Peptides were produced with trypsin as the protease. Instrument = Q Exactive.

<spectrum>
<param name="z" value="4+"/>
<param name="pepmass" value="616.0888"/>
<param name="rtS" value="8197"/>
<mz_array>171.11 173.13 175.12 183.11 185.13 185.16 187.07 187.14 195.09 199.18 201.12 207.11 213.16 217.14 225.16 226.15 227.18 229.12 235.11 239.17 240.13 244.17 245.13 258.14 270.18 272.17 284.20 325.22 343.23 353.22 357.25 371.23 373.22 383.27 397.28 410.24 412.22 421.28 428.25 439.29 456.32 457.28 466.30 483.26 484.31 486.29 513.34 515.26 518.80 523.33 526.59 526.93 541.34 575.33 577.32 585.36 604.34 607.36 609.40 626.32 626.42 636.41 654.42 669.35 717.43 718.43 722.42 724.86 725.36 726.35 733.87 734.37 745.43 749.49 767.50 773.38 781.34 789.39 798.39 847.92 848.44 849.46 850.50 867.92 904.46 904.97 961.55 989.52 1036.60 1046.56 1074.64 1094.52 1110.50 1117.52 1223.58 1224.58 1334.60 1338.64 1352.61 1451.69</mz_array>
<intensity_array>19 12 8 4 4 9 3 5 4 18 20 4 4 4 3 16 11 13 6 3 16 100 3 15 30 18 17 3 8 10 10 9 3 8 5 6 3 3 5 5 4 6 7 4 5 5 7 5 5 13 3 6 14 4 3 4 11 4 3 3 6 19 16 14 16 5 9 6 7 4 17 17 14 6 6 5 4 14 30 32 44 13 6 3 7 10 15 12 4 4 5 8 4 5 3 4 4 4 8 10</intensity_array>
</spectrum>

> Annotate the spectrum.
y2	244.17
y3	357.25
y4	486.29
y5	585.36
y6	722.42
y8	1036.60
y8^2+	518.80
y11^2+	669.35
y12^2+	733.87
y13^2+	798.39
y14^2+	847.92
y15^2+	904.46
y17^2+	989.52
b2	171.11
b3	258.14
b4	371.23
b5	484.31
b6	541.34
b7	654.42
b8	767.50
y2-18	226.15
y12-18^2+	724.86
y12-17^2+	725.36
y13-18^2+	789.39
b3-18	240.13
b4-18	353.22
b5-18	466.30
b6-18	523.33
b7-18	636.41
b8-18	749.49
a5	456.32
a6	513.34
a7	626.42
internal-SL-28	173.13
internal-SL-18	183.11
internal-IV-28	185.16
internal-EG	187.07
internal-LI-28	199.18
internal-SL	201.12
internal-IV	213.16
internal-LI	227.18
internal-VE	229.12
internal-LIG	284.20
internal-LIGL	397.28
y12^2+ M+1	734.37
y15^2+ M+1	904.97

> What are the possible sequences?
LGSLIGLIVEEGEDWKHVEIPK - confident
Likely interfering peptide: GVLLMLFGGVPK, 2+, precursor 615.87. Ions: b3 270.18, y3 343.23, b4 383.27, y5 457.28, y6 604.34, y9 961.55, y10 1074.64